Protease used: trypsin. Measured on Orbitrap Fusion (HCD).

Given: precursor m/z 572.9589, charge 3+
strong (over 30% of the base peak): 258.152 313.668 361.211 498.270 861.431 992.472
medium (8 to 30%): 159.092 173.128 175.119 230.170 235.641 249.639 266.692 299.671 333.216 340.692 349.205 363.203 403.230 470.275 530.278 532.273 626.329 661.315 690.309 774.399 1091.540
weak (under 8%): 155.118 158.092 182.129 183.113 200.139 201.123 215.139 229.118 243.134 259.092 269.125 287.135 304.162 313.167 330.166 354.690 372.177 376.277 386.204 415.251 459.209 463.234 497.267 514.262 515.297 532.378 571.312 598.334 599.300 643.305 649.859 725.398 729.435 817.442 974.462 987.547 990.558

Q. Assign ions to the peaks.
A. 158.09 -> y1-NH3 | 173.13 -> int(SI-CO) | 175.12 -> y1 | 183.11 -> int(SI-H2O) | 201.12 -> int(SI) | 215.14 -> int(IE-CO) | 229.12 -> int(EV) | 230.17 -> intact tag | 243.13 -> int(IE) | 249.64 -> b2(2+) | 259.09 -> int(EE) | 287.14 -> y2-NH3 | 304.16 -> y2 | 313.67 -> b3(2+) | 330.17 -> int(SIE) | 333.22 -> a1 | 354.69 -> b4-NH3(2+) | 361.21 -> b1 | 363.20 -> b4(2+) | 372.18 -> int(IEE) | 386.20 -> y3-NH3 | 403.23 -> y3 | 459.21 -> int(SIEE) | 463.23 -> b6-H2O(2+) | 470.28 -> a2 | 498.27 -> b2 | 514.26 -> y4-H2O | 532.27 -> y4 | 598.33 -> a3 | 626.33 -> b3 | 643.31 -> y5-H2O | 661.32 -> y5 | 725.40 -> b4 | 774.40 -> y6 | 861.43 -> y7 | 974.46 -> y8-H2O | 992.47 -> y8 | 1091.54 -> y9

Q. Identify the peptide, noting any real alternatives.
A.
- (+229.16)-MHQVMSIEEVER [near certain]

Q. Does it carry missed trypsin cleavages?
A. No site was missed.

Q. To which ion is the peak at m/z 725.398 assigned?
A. m/z 725.398 represents b4, namely the first 4 residues (MHQV), charge 1+.